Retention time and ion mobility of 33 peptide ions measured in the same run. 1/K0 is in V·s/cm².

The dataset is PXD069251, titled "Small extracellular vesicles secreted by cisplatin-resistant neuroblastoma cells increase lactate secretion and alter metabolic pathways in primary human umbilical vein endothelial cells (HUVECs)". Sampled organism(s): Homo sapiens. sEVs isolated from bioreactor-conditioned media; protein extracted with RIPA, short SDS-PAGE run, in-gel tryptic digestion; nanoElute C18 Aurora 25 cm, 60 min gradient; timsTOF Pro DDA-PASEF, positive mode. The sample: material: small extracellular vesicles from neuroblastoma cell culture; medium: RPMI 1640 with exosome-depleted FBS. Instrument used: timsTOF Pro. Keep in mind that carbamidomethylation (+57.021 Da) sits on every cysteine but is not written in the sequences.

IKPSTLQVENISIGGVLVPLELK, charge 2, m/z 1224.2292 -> 1/K0 1.340, RT 52.0 min
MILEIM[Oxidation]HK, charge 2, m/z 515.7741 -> 1/K0 0.858, RT 19.6 min
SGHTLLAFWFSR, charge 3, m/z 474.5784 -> 1/K0 0.739, RT 45.9 min
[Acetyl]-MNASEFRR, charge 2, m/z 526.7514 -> 1/K0 0.873, RT 19.9 min
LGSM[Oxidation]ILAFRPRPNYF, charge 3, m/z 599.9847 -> 1/K0 0.845, RT 38.7 min
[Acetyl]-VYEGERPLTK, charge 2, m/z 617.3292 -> 1/K0 0.930, RT 18.5 min
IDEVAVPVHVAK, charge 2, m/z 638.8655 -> 1/K0 0.997, RT 23.1 min
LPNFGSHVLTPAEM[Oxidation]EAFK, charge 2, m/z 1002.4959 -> 1/K0 1.194, RT 35.2 min
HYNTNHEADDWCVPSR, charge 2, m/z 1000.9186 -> 1/K0 1.123, RT 16.3 min
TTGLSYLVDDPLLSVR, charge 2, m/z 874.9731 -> 1/K0 1.112, RT 51.9 min
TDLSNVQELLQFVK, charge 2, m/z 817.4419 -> 1/K0 1.076, RT 54.3 min
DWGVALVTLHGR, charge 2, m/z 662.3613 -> 1/K0 1.005, RT 37.4 min
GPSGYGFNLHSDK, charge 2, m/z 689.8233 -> 1/K0 1.006, RT 18.8 min
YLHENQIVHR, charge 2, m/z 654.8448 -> 1/K0 0.976, RT 15.8 min
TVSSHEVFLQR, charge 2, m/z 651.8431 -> 1/K0 0.965, RT 17.0 min
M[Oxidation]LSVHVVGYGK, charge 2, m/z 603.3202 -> 1/K0 0.943, RT 20.4 min
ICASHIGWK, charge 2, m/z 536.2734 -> 1/K0 0.847, RT 16.5 min
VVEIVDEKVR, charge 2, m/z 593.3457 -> 1/K0 0.942, RT 18.4 min
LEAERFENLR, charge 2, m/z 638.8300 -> 1/K0 0.968, RT 23.8 min
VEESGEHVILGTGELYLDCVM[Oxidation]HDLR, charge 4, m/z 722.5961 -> 1/K0 0.934, RT 45.6 min
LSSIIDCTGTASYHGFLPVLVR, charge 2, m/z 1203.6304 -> 1/K0 1.328, RT 47.3 min
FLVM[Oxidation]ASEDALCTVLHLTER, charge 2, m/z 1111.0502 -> 1/K0 1.371, RT 53.7 min
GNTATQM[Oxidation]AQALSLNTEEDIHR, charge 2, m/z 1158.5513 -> 1/K0 1.241, RT 25.9 min
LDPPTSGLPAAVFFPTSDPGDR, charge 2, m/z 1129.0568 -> 1/K0 1.216, RT 49.9 min
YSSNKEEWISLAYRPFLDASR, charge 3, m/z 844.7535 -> 1/K0 1.077, RT 42.0 min
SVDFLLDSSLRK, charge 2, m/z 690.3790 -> 1/K0 0.998, RT 33.9 min
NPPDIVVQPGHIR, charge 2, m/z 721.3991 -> 1/K0 1.027, RT 22.9 min
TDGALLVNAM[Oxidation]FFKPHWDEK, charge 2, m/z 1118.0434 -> 1/K0 1.325, RT 39.6 min
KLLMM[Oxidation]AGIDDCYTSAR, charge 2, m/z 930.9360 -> 1/K0 1.129, RT 26.8 min
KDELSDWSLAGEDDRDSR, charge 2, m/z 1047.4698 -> 1/K0 1.143, RT 25.6 min
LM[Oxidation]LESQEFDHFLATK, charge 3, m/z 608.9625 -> 1/K0 0.878, RT 38.6 min
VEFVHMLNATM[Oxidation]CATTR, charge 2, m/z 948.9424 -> 1/K0 1.144, RT 30.4 min
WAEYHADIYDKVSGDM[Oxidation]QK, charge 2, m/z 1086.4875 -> 1/K0 1.195, RT 23.8 min